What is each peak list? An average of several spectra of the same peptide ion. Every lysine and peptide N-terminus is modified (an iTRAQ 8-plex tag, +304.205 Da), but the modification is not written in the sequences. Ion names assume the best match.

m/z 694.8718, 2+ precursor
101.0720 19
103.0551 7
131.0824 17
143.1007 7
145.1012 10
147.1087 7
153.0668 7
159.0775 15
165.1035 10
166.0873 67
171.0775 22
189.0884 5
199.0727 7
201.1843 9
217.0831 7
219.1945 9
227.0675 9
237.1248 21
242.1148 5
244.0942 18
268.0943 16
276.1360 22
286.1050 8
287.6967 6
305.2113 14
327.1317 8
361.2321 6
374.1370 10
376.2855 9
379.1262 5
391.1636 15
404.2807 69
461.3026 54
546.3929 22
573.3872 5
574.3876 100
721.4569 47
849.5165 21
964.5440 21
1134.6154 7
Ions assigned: 101.07 = immonium Q | 131.08 = internal SA-CO | 159.08 = internal SA | 166.09 = y1 | 171.08 = internal TS-H2O | 189.09 = internal TS | 199.07 = internal DT-H2O | 217.08 = internal DT | 237.12 = y2 | 244.09 = internal QD | 276.14 = internal FQ | 305.21 = whole tag | 376.29 = a1 | 391.16 = internal FQD | 404.28 = b1 | 461.30 = b2 | 546.39 = a3 | 574.39 = b3 | 721.46 = b4 | 849.52 = b5 | 964.54 = b6 | 1134.62 = b8-H2O
Top candidate: VGLFQDTSAF - 0.99
Modifications: only the fixed ones
Formula: C57[13C]7H97N14[15N]O19
Calculated mass: 1387.7290 Da
Explained intensity: 81%
Backbone bonds with an ion: 8 of 9
Source protein: 3-hydroxydecanoyl-[acyl-carrier-protein] dehydratase (fabA, P0A6Q3)
Residues: 163-172
Protein's organism: Escherichia coli
Residues whose order the peaks leave open: T7-S8

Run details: Sample organism: Escherichia coli. Spectra were acquired by HCD fragmentation.